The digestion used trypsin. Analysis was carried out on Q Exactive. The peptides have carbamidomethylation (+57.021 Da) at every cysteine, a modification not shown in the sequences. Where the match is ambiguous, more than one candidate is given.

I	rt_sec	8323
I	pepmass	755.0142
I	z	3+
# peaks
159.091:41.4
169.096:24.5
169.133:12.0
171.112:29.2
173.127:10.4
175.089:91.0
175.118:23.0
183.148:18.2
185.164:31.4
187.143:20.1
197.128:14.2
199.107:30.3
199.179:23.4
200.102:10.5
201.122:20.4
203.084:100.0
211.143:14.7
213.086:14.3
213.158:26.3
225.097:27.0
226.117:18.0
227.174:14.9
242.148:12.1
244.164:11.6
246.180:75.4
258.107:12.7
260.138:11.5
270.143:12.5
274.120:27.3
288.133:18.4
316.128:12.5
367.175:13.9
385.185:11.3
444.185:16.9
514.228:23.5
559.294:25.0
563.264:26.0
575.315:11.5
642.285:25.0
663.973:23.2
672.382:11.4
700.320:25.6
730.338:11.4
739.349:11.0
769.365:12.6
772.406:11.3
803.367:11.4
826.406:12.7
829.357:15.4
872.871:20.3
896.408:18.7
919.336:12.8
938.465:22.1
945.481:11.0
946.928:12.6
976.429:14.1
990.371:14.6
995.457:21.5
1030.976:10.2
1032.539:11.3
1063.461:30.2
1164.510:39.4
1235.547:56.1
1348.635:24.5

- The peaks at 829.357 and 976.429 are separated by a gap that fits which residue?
  The gap is 147.072, which matches phenylalanine (F), residue mass 147.068.

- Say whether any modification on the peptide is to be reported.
  No, none to report.

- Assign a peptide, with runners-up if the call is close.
  AMAPTWEQLATSFEHSDDVK 99%

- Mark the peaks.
  246.180 is y2 +VK, 563.264 is y5 +SDD, 700.320 is y6 +H, 829.357 is y7 +E, 976.429 is y8 +F, 1063.461 is y9 +S, 1164.510 is y10 +T, 1235.547 is y11 +A, 1348.635 is y12 +L, 803.367 is y14(2+) +EQ, 896.408 is y15(2+) +W, 946.928 is y16(2+) +T, 995.457 is y17(2+) +P, 663.973 is y17(3+), 1030.976 is y18(2+) +A, 203.084 is b2 +AM, 274.120 is b3 +A, 730.338 is y13-NH3(2+), 175.089 is a2, 169.096 is int AP, 171.112 is int PT-CO, 199.107 is int PT, 225.097 is int HS, 242.148 is int QL, 258.107 is int EQ, 260.138 is int TW-CO, 270.143 is int APT, 288.133 is int TW, 316.128 is int WE, 367.175 is int PTW-H2O, 385.185 is int PTW, 444.185 is int WEQ, 514.228 is int PTWE, 642.285 is int PTWEQ, 159.091 is imm W